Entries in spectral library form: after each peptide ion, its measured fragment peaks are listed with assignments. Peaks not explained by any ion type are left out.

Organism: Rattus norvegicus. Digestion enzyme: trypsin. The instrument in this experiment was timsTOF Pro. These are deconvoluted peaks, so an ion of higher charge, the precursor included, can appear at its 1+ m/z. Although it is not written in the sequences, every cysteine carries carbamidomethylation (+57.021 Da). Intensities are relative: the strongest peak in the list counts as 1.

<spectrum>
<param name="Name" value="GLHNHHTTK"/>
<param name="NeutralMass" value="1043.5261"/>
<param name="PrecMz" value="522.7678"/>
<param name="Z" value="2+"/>
<peak_mz>1044.527 874.422 856.406 797.375 779.357 737.362 720.336 696.326 668.336 623.321 605.314 559.268 531.274 486.263 422.211 389.168 308.169 248.158</peak_mz>
<RelativeIntensity>1.00 0.45 0.18 0.17 0.11 0.38 0.08 0.12 0.12 0.16 0.04 0.10 0.04 0.15 0.08 0.08 0.13 0.04</RelativeIntensity>
<assignment>"precursor" "y7" "y7-H2O" "b7" "b7-H2O" "y6" "y6-NH3" "b6" "a6" "y5" "y5-H2O" "b5" "a5" "y4" "b4" "int(HNH)" "b3" "y2"</assignment>
</spectrum>
Assignment confidence: 99%

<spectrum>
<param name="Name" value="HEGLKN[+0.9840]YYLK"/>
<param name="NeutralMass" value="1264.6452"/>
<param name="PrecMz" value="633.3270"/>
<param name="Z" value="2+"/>
<peak_mz>1265.646 1128.595 1119.541 1110.573 1091.551 1006.457 999.548 978.464 843.396 829.444 825.382 701.349 680.335 662.327 586.321 570.251 437.214 423.256 324.128 267.107 260.196 239.114</peak_mz>
<RelativeIntensity>1.00 0.14 0.05 0.02 0.10 0.06 0.10 0.04 0.02 0.03 0.03 0.07 0.04 0.02 0.08 0.01 0.04 0.01 0.02 0.05 0.02 0.01</RelativeIntensity>
<assignment>"precursor" "y9" "b9" "y9-H2O" "a9" "b8" "y8" "a8" "b7" "y6" "b7-H2O" "y5" "b6" "b6-H2O" "y4" "int(KN[+0.9840]YY)" "b4" "y3" "b3" "b2" "y2" "a2"</assignment>
</spectrum>
Assignment confidence: 99%

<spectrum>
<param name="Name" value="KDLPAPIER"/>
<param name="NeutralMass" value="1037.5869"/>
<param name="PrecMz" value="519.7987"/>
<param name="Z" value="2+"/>
<peak_mz>1038.589 910.497 795.470 682.385 665.361 585.333 514.296 508.273 497.272 357.210 339.201 329.215 257.651 226.118</peak_mz>
<RelativeIntensity>0.26 0.26 0.23 1.00 0.04 0.07 0.13 0.02 0.03 0.10 0.02 0.01 0.01 0.01</RelativeIntensity>
<assignment>"precursor" "y8" "y7" "y6" "y6-NH3" "y5" "y4" "b5-NH3" "y4-NH3" "b3" "b3-H2O" "a3" "y4++" "b2-H2O"</assignment>
</spectrum>
Assignment confidence: 99%